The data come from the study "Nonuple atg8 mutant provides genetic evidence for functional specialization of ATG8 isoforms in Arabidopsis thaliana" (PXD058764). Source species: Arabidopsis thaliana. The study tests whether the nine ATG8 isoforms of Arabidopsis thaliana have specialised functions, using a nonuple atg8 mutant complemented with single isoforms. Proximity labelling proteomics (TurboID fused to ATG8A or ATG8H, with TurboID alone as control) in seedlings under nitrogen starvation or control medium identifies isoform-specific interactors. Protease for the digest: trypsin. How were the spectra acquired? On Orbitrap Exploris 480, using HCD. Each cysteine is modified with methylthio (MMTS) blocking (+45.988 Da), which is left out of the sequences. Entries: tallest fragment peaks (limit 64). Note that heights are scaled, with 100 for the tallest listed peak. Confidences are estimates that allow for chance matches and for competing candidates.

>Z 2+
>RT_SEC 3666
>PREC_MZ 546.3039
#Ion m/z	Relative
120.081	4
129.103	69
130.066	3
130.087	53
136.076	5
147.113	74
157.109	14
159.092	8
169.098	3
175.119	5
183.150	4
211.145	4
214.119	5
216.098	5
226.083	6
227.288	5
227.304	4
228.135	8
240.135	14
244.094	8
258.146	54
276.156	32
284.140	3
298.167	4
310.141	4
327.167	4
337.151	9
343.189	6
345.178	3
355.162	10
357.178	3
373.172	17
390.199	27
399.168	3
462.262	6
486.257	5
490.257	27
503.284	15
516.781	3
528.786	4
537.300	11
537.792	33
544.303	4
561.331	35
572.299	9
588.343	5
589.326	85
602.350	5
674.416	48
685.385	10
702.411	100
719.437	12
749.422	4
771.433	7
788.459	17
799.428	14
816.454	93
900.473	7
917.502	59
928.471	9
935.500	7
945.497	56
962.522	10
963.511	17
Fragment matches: y1 147.113, y2 276.156, y3 390.199, y4 503.284, y5 602.350, y6 749.422, y7 935.500, b2 343.189, b3 490.257, b4 589.326, b5 702.411, b6 816.454, b7 945.497, y1-H2O 129.103, y1-NH3 130.087, y2-H2O 258.146, y3-NH3 373.172, y4-NH3 486.257, b4-NH3 572.299, b5-NH3 685.385, b6-NH3 799.428, b7-NH3 928.471, a3 462.262, a4 561.331, a5 674.416, a6 788.459, a7 917.502, prec-H2O 2+ 537.300, prec-NH3 2+ 537.792, internal NE-CO 216.098, internal NE-H2O 226.083, internal LN 228.135, internal NE 244.094, internal LNE 357.178, immonium F 120.081, immonium W 159.092
Assignment: RWFVLNEK (secure)
Modifications: none
Formula: C52H78N14O12
Calculated monoisotopic mass: 1090.5924 Da
Precursor mass error: +0.8 ppm
Intensity explained: 85%
Backbone bonds with an ion: 7 of 7
Neutral mass: 1090.593 Da
Residues the ladder does not order: none